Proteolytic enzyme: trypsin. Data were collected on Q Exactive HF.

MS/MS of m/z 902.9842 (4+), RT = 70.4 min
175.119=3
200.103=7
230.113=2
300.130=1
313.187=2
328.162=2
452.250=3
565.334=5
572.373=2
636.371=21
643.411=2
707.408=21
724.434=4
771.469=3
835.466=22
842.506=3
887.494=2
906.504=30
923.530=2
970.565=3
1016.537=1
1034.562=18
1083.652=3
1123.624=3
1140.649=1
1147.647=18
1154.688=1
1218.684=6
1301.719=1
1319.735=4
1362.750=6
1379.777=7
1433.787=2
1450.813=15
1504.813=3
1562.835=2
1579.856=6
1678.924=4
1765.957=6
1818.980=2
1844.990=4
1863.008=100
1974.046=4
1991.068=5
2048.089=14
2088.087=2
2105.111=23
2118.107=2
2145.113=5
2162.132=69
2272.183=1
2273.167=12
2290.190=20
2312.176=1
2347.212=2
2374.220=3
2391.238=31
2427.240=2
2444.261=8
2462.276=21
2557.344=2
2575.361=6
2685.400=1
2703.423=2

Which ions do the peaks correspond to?
m/z 175.119: y(1)
m/z 200.103: int. AQ
m/z 230.113: int. TQ
m/z 300.130: int. QGGG
m/z 313.187: int. AQL
m/z 328.162: int. QAQ
m/z 452.250: b(1)
m/z 565.334: b(2)
m/z 572.373: b(3)-CH4SO
m/z 636.371: b(3)
m/z 643.411: b(4)-CH4SO
m/z 707.408: b(4)
m/z 771.469: b(5)-CH4SO
m/z 835.466: b(5)
m/z 842.506: b(6)-CH4SO
m/z 887.494: y(8)
m/z 906.504: b(6)
m/z 970.565: b(7)-CH4SO
m/z 1034.562: b(7)
m/z 1083.652: b(8)-CH4SO
m/z 1123.624: y(10)-NH3
m/z 1140.649: y(10)
m/z 1147.647: b(8)
m/z 1154.688: b(9)-CH4SO
m/z 1218.684: b(9)
m/z 1301.719: b(10)-H2O
m/z 1319.735: b(10)
m/z 1362.750: y(13)-NH3
m/z 1379.777: y(13)
m/z 1433.787: y(14)-NH3
m/z 1450.813: y(14)
m/z 1504.813: b(12)
m/z 1562.835: y(15)-NH3
m/z 1579.856: y(15)
m/z 1678.924: y(16)
m/z 1765.957: y(17)
m/z 1844.990: y(18)-H2O
m/z 1863.008: y(18)
m/z 1974.046: y(19)-NH3
m/z 1991.068: y(19)
m/z 2048.089: y(20)
m/z 2088.087: y(21)-NH3
m/z 2105.111: y(21)
m/z 2145.113: y(22)-NH3
m/z 2162.132: y(22)
m/z 2272.183: y(23)-H2O
m/z 2273.167: y(23)-NH3
m/z 2290.190: y(23)
m/z 2374.220: y(24)-NH3
m/z 2391.238: y(24)
m/z 2444.261: y(25)-H2O
m/z 2462.276: y(25)
m/z 2557.344: y(26)-H2O
m/z 2575.361: y(26)
m/z 2685.400: y(27)-H2O
m/z 2703.423: y(27)

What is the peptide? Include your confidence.
  [+304.2071]-M[+15.9949]LAAQAQLATQGGGQPSVEAPAAPRPTATQLTR, confident, 99%

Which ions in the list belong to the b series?
b1, b2, b3, b4, b5, b6, b7, b8, b9, b10 and b12.

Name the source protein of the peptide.
Mitochondrial glutamate carrier 1 (Slc25a22, A0A0G2K5L2), residues 143 to 175.

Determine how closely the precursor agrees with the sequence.
Calculation gives m/z 902.9839, hence an error of +0.3 ppm.